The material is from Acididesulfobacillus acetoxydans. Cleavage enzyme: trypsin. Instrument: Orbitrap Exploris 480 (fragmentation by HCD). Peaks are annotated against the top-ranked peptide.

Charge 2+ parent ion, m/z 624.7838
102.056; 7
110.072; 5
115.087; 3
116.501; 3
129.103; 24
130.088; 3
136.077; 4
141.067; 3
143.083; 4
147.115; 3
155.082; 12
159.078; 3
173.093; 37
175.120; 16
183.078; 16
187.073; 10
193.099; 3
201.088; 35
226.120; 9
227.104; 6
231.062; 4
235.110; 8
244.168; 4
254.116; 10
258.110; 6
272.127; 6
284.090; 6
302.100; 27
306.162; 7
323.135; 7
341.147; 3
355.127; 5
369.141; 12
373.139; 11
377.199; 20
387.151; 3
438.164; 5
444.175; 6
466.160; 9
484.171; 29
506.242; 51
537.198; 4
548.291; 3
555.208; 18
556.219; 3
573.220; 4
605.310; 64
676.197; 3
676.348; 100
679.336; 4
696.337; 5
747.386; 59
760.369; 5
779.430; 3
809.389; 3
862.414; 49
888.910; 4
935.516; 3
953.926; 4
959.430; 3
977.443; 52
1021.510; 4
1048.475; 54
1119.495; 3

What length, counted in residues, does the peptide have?
12 residues long.

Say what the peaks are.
{"y(1)": 175.12, "y(2)": 306.16, "y(3)": 377.20, "y(4)": 506.24, "y(5)": 605.31, "y(6)": 676.35, "y(7)": 747.39, "y(8)": 862.41, "y(9)": 977.44, "y(10)": 1048.48, "b(2)": 201.09, "b(3)": 272.13, "b(4)": 387.15, "b(6)": 573.22, "y(9)-H2O": 959.43, "b(2)-H2O": 183.08, "b(3)-H2O": 254.12, "b(4)-H2O": 369.14, "b(5)-H2O": 484.17, "b(6)-H2O": 555.21, "a(1)": 102.06, "a(2)": 173.09, "internal-AA-CO": 115.09, "internal-AA": 143.08, "internal-AD-CO": 159.08, "internal-AD": 187.07, "internal-DD": 231.06, "internal-AAD": 258.11, "internal-ADD": 302.10, "internal-AADD": 373.14}

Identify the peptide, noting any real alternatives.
{"EAADDAAVEAMR": 0.99}

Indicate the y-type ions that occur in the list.
y1, y2, y3, y4, y5, y6, y7, y8, y9 and y10.

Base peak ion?
m/z: 676.348 | Ion: y(6) | Description: the last 6 residues (AVEAMR), charge 1+

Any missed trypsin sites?
No, none.